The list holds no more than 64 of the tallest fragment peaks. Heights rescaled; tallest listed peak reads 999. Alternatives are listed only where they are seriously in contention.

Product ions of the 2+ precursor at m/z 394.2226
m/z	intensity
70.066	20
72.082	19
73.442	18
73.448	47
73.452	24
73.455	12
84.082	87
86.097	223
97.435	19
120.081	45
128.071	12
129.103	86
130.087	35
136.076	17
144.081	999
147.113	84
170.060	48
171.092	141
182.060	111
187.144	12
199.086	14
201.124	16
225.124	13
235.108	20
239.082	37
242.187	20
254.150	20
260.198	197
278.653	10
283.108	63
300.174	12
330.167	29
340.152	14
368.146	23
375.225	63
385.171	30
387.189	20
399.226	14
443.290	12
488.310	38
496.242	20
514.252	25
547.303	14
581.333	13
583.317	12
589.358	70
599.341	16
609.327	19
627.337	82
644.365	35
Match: (pyro)-QPVGYLK (90%)
Formula: C38H58N8O10; Calculated mass: 786.4276 Da; Matched intensity: 26%; Backbone bonds with an ion: 2 of 6; Protein's organism: Mus musculus; Observed mass: 786.431 Da
What each peak is: immonium P at 70.07 | immonium V at 72.08 | immonium K-NH3 at 84.08 | immonium L/I at 86.10 | y(1)-H2O at 129.10 | y(1)-NH3 at 130.09 | immonium Y at 136.08 | y(1) at 147.11 | y(2)-H2O at 242.19 | y(2) at 260.20

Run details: The sample originates from Mus musculus. The digest was prepared with trypsin. Acquisition: HCD on Q Exactive Plus.